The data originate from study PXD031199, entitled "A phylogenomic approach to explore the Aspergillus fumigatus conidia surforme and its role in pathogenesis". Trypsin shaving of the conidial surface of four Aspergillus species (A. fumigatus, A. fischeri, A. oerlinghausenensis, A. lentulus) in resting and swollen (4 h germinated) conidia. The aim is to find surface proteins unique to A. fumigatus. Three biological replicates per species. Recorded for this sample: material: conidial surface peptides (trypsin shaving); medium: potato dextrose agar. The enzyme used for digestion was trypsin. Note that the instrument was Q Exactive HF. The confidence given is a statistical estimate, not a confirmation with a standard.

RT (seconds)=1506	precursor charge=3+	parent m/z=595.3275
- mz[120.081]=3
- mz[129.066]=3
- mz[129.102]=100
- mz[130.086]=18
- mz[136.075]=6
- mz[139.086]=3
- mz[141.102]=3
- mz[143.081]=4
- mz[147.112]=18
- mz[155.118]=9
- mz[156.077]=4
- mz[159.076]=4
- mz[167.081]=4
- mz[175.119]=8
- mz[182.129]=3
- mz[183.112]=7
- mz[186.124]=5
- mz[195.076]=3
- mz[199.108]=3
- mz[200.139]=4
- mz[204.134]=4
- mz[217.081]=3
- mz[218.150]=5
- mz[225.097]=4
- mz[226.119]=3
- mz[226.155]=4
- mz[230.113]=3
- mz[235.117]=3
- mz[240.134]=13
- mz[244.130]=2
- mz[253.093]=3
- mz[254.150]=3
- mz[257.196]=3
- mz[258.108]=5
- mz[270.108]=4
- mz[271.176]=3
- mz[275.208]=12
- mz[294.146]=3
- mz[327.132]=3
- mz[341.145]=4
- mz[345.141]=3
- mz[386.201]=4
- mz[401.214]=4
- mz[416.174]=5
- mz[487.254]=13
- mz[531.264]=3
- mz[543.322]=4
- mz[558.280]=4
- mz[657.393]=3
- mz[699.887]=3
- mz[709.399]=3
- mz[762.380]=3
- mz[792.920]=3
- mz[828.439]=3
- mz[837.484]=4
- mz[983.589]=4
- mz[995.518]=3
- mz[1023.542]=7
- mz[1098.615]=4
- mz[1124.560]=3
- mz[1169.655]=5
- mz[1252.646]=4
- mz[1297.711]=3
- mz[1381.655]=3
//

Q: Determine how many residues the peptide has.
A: Number of residues: 18.

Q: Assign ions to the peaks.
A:
y1-H2O: 129.102
y1: 147.112
y1-NH3: 130.086
b5: 487.254
y2: 275.208
b2-NH3: 183.112
y11: 1169.655
internal AAD: 258.108
y9: 983.589
b2: 200.139
y10: 1098.615
b4: 386.201
b2-H2O: 182.129
y14++: 699.887
b3-NH3: 254.150
internal ADTG: 345.141
internal TGA: 230.113
y13: 1297.711
y6: 657.393
b3: 271.176
y17++: 828.439
y2-H2O: 257.196
y16++: 792.920
b5++: 244.130

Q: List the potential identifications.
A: {"KAADTGAADAVRGPVEKK": "99%"}

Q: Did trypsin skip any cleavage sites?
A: missed=3; after K1, R12 and K17.

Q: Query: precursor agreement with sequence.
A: We calculate m/z 595.3269, so the error is +1.0 ppm.

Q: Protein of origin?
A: Uncharacterized protein (CNMCM8927_000423, A0AAN5YU90, Aspergillus lentulus), residues 239 to 256 (shared; other genes: 1).

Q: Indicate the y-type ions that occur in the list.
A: y1, y2, y6, y9, y10, y11, y13, y14, y16 and y17.